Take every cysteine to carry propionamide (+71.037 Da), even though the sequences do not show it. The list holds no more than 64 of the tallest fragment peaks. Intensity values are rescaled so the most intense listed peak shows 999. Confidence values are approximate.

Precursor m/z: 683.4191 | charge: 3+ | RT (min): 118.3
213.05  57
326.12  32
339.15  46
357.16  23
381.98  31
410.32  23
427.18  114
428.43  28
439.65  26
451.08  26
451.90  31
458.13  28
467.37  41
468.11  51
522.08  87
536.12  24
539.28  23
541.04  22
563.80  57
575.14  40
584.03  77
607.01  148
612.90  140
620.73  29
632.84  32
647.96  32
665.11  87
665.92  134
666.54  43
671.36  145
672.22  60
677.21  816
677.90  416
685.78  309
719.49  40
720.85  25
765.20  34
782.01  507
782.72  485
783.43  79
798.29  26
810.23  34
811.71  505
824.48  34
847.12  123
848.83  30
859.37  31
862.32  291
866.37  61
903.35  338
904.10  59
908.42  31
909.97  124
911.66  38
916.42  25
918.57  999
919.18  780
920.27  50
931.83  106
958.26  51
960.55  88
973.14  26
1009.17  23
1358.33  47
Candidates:
1. VILTPNALNFITPLPLRR	low, 60%
Observed mass: 2047.235 Da
Fragment ions: 811.71 y14 2+ | 862.32 y15 2+ | 918.57 y16 2+ | 612.90 y16 3+ | 213.05 b2 | 326.12 b3 | 427.18 b4 or y3-NH3 | 909.97 y16-H2O 2+ or y16-NH3 2+

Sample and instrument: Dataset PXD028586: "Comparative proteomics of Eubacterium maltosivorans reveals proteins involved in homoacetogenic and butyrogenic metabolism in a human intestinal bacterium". Origin (species): Eubacterium maltosivorans. The sample: material: cells; time: late exponential phase. The digest was prepared with trypsin. The instrument was LTQ Orbitrap, and the fragmentation method was CID. Fragments were measured at unit resolution, so match them within 0.5 m/z.